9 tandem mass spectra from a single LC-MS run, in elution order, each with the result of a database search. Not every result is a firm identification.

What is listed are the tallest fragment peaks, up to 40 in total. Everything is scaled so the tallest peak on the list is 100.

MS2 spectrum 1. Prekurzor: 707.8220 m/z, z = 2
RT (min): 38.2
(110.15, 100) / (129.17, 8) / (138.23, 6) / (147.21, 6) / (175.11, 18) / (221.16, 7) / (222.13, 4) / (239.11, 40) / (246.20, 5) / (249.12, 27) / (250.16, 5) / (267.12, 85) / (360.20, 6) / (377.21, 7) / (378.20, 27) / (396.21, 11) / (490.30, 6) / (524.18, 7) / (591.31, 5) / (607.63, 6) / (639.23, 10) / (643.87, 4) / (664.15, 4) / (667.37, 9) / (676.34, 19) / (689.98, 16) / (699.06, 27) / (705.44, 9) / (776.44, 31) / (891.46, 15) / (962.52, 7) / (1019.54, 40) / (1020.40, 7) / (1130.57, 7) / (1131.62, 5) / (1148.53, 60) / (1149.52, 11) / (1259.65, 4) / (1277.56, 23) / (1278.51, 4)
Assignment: HEEGADANTLMAR
P(correct): 99%
Other possibilities: nothing close
Elemental formula: C56H91N19O22S | Matched intensity: 70% | From protein: Uncharacterized protein (SPN3US_0109, G5DEK2) | Protein's organism: Salmonella phage
Fragment matches: y1 = 175.11 | a2 = 239.11 | y2 = 246.20 | b2-H2O = 249.12 | b2 = 267.12 | y3-NH3 = 360.20 | y3 = 377.21 | b3-H2O = 378.20 | b3 = 396.21 | y4 = 490.30 | b5 = 524.18 | y5 = 591.31 | b6 = 639.23 | prec-H2O++ = 699.06 | y6 = 705.44 | y7 = 776.44 | y8 = 891.46 | y9 = 962.52 | y10 = 1019.54 | y11-H2O = 1130.57 | y11 = 1148.53 | y11 isotope = 1149.52 | y12-H2O = 1259.65 | y12 = 1277.56 | y12 isotope = 1278.51

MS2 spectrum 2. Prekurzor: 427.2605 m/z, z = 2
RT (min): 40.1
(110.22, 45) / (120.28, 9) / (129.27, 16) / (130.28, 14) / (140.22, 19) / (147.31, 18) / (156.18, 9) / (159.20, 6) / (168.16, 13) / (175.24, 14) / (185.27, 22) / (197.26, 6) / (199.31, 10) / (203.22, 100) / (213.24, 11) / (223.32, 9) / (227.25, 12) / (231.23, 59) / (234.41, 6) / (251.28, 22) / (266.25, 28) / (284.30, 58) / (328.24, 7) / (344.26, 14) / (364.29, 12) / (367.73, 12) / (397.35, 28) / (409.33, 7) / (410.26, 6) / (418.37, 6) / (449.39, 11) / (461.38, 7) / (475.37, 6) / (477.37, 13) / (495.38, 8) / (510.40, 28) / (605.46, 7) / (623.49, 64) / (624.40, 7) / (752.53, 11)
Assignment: TELLLHK
P(correct): 98%
Other possibilities: nothing close
Elemental formula: C39H68N10O11 | Matched intensity: 66%
Fragment matches: H immonium = 110.22 | y1-H2O = 129.27 | y1 = 147.31 | a2 = 203.22 | b2-H2O = 213.24 | b2 = 231.23 | y2-H2O = 266.25 | y2 = 284.30 | b3 = 344.26 | y3 = 397.35 | prec-H2O++ = 418.37 | y4 = 510.40 | y5-H2O = 605.46 | y5 = 623.49 | y5 isotope = 624.40 | y6 = 752.53

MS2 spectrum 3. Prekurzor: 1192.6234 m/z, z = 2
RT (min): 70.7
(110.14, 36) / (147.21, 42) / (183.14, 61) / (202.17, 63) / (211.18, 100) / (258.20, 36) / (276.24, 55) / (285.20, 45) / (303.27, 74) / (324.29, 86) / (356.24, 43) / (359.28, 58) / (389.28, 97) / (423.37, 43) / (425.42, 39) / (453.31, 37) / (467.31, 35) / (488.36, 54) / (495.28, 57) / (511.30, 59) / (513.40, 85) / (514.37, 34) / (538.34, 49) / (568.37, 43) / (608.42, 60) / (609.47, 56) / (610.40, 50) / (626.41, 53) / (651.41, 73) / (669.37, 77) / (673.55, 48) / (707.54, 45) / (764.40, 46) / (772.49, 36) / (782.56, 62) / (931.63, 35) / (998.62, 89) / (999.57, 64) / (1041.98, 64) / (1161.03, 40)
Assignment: SNTPIIVDGKDVM[+15.9949]PEVNAVLEK
P(correct): 99%
Other possibilities: nothing close
Elemental formula: C103H174N26O36S | Matched intensity: 42%
Fragment matches: y1 = 147.21 | b2 = 202.17 | y2 = 276.24 | b3-H2O = 285.20 | b3 = 303.27 | y3 = 389.28 | y4 = 488.36 | b5 = 513.40 | b5 isotope = 514.37 | b6-H2O = 608.42 | b6 = 626.41 | y6 = 673.55 | b7-H2O = 707.54 | y7 = 772.49 | y9 = 998.62 | y9 isotope = 999.57

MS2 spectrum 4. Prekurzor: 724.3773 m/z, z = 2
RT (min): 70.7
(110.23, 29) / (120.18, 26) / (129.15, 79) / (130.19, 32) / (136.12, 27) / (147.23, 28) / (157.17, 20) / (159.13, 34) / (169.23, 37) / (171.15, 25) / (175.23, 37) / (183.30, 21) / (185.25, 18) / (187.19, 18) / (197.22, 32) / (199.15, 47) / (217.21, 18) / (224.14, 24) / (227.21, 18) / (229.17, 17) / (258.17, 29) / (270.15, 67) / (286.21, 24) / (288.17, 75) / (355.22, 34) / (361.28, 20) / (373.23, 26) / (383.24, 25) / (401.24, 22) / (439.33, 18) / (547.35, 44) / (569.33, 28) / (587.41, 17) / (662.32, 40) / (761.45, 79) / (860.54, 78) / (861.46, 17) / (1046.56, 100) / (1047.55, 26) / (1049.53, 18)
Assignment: no reliable match

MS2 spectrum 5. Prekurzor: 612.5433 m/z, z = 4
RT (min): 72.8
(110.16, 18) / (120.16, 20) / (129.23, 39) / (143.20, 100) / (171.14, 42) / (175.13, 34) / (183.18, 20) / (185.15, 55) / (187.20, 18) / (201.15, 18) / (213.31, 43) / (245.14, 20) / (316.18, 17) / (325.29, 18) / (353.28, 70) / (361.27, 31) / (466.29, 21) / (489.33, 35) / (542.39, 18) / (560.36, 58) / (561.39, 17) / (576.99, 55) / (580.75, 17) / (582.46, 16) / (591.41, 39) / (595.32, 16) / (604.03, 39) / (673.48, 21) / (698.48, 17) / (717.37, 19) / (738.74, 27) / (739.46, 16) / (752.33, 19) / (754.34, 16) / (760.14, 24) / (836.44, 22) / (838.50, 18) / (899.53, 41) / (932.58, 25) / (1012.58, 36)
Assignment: AVEDAVKEM[+15.9949]LEHM[+15.9949]ASTLAQGER
P(correct): 90%
Other possibilities: nothing close
Elemental formula: C100H167N29O38S2 | Matched intensity: 37%
Fragment matches: H immonium = 110.16 | a2 = 143.20 | b2 = 171.14 | y1 = 175.13 | y4++ = 245.14 | y3 = 361.27 | y4 = 489.33 | y5-H2O = 542.39 | y5 = 560.36 | y5 isotope = 561.39 | y6 = 673.48 | y20+++ = 760.14 | y9 = 932.58

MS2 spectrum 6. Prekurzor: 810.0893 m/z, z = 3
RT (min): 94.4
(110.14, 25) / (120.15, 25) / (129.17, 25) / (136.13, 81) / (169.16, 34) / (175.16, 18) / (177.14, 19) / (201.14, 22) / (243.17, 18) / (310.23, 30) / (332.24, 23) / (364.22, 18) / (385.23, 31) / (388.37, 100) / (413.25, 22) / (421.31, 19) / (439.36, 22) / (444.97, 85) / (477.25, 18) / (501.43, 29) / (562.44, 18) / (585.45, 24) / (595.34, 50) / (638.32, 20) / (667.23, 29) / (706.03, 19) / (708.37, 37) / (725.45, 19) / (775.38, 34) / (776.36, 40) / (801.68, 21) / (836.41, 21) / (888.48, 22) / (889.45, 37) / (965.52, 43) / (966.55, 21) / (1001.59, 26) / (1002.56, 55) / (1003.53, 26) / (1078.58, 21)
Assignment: QPGFPEHILPAYLEQLGVEYK
P(correct): 90%
Other possibilities: nothing close
Elemental formula: C115H170N26O32 | Matched intensity: 58%
Fragment matches: H immonium = 110.14 | F immonium = 120.15 | y1-H2O = 129.17 | Y immonium = 136.13 | y2 = 310.23 | b4-NH3 = 413.25 | y3-H2O = 421.31 | y3 = 439.36 | b11-H2O++ = 585.45 | y5 = 595.34 | b6-H2O = 638.32 | y6 = 708.37 | b7-H2O = 775.38 | b7-NH3 = 776.36 | y7 = 836.41 | b8-H2O = 888.48 | b8-NH3 = 889.45 | y8 = 965.52 | y8 isotope = 966.55 | b9-H2O = 1001.59 | b9-NH3 = 1002.56 | b9-NH3 isotope = 1003.53 | y9 = 1078.58

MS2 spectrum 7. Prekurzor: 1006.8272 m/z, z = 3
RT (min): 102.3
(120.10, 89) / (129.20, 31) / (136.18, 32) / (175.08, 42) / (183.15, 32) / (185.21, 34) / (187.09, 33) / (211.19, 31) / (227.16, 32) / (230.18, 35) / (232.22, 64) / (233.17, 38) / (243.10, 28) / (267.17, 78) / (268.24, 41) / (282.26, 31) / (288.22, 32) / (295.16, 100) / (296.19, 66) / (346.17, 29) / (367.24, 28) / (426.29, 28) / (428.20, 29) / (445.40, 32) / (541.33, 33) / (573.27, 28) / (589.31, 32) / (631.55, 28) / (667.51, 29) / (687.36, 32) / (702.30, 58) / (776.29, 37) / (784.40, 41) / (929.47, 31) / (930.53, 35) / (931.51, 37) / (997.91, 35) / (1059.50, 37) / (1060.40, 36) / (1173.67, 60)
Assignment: not identified

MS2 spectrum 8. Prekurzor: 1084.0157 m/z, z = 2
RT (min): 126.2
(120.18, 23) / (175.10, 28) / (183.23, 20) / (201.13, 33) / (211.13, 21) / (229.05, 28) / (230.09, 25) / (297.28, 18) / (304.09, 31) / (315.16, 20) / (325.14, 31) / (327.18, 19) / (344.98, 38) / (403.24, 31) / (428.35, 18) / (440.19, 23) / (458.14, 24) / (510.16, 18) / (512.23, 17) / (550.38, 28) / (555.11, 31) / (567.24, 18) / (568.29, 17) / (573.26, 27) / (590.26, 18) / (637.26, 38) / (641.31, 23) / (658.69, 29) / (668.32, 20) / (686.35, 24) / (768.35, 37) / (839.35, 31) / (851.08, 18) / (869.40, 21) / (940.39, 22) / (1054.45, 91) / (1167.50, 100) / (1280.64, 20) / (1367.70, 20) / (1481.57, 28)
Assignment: EVNDDLNSIINTAMSFVER
P(correct): 99%
Other possibilities: nothing close
Elemental formula: C91H147N25O34S | Matched intensity: 76% | From protein: Uncharacterized protein (SPN3US_0013, G5DEA6) | Protein's organism: Salmonella phage
Fragment matches: F immonium = 120.18 | y1 = 175.10 | a2 = 201.13 | b2-H2O = 211.13 | b2 = 229.05 | y2 = 304.09 | a3 = 315.16 | b3-H2O = 325.14 | y3 = 403.24 | b4-H2O = 440.19 | b4 = 458.14 | y4 = 550.38 | b5-H2O = 555.11 | b5 = 573.26 | y5 = 637.26 | y11++ = 641.31 | b6-H2O = 668.32 | b6 = 686.35 | y6 = 768.35 | y7 = 839.35 | b8-H2O = 869.40 | y8 = 940.39 | y9 = 1054.45 | y10 = 1167.50 | y11 = 1280.64 | y12 = 1367.70 | y13 = 1481.57

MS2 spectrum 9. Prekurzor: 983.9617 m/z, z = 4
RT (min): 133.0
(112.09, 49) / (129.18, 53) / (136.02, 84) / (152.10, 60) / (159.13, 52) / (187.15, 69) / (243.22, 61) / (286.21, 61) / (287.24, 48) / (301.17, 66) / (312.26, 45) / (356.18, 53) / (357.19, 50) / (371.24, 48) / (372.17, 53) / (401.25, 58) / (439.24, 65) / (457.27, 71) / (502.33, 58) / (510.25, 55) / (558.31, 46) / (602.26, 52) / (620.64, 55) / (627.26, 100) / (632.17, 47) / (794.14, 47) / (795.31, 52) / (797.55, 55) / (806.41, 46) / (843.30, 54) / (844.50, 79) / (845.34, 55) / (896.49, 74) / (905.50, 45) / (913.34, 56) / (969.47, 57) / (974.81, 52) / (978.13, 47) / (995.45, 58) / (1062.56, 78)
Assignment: SVNSMGLGMM[+15.9949]GGGSLDDALGELETGSADAVVVLENDLHR
P(correct): 30%
Other possibilities: SVNSMGLGM[+15.9949]MGGGSLDDALGELETGSADAVVVLENDLHR - 25%; SVNSM[+15.9949]GLGMMGGGSLDDALGELETGSADAVVVLENDLHR - 5%; none of these - 40%
Fragment matches for the first candidate: a2 = 159.13 | b2 = 187.15 | b3 = 301.17 | y2 = 312.26 | y7 = 896.49 | b19++ = 905.50 | y8 = 995.45 | y20++ = 1062.56

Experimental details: The sample was prepared from Salmonella phage SPN3US. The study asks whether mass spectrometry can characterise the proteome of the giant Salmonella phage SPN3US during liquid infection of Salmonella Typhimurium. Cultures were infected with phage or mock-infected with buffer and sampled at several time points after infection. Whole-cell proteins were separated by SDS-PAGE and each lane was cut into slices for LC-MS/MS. Experimental condition: material: cells; medium: M9CA medium with glucose. The digestion used trypsin. Instrument of acquisition: Orbitrap Fusion Lumos. The fragment scans are low resolution (about ±0.5 m/z).